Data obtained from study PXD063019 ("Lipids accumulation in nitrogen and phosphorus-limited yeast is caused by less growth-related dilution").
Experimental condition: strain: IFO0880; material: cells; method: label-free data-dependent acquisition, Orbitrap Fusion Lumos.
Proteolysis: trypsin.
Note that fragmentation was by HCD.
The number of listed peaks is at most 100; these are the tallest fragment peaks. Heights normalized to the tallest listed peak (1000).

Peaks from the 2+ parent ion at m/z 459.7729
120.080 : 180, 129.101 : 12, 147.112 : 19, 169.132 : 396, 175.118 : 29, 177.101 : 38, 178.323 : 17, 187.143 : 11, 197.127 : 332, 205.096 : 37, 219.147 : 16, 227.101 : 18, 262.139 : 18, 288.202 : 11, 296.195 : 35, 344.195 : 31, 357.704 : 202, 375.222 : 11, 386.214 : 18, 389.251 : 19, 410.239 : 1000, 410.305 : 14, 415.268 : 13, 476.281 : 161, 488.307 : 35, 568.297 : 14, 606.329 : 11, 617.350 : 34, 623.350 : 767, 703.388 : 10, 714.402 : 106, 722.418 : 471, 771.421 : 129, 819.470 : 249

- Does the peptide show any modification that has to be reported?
  No, none to report.

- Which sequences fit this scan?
  VPVFSTLR (prob. 0.99)

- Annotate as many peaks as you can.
  175.118 (y1) | 288.202 (y2) | 389.251 (y3) | 476.281 (y4) | 623.350 (y5) | 722.418 (y6) | 819.470 (y7) | 410.239 (y7^2+) | 197.127 (b2) | 296.195 (b3) | 169.132 (a2) | 344.195 (internal PVF) | 120.080 (immonium F)
Likely co-fragmented peptide: FGPELLDK, charge 2, m/z 459.75; its peaks: 147.112 (y1) | 205.096 (b2) | 262.139 (y2) | 375.222 (y3) | 488.307 (y4) | 617.350 (y5) | 714.402 (y6) | 771.421 (y7)